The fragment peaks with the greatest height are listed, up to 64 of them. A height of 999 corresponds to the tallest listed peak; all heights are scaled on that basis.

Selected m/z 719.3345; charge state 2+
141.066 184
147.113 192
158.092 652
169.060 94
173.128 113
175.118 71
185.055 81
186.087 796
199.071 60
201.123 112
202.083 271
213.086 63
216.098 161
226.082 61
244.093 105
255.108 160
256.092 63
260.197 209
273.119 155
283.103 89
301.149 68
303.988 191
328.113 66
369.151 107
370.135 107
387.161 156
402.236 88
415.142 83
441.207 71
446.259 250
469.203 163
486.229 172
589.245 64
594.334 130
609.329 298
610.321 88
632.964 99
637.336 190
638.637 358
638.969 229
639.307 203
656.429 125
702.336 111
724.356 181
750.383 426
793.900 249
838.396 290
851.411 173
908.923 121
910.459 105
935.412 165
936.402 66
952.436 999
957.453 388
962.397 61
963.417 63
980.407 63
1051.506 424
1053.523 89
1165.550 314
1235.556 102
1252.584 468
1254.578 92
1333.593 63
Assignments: 147.113 y1; 158.092 a2; 169.060 b2-NH3; 186.087 b2; 202.083 internal SN; 255.108 b3-H2O; 256.092 b3-NH3; 260.197 y2; 273.119 b3; 301.149 internal SNV; 369.151 b4-H2O; 370.135 b4-NH3; 387.161 b4; 446.259 y4; 469.203 b5-NH3; 486.229 b5; 609.329 y5; 724.356 y6; 838.396 y7; 935.412 y8-NH3; 952.436 y8; 1051.506 y9; 1165.550 y10; 1235.556 y11-NH3; 1252.584 y11
Best match: NASNVNNDYGELK
Posterior probability: 0.99
Alternative assignments: none found
Mods: none | Formula: C59H92N18O24 | Monoisotopic mass: 1436.6532 Da | Precursor error: +0.9 ppm | Share of listed intensity explained: 57% | Protein: Nibrin (NBN, F6PSE2) | Protein's organism: Bos taurus | Order not shown by the fragments: N1-A2, G10-E11

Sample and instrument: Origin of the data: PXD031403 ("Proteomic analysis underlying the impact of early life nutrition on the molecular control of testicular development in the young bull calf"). Sampled organism(s): Bos taurus. Conditions of this sample: material: testes parenchyma. Protease: trypsin. Which instrument and fragmentation? Q Exactive and HCD.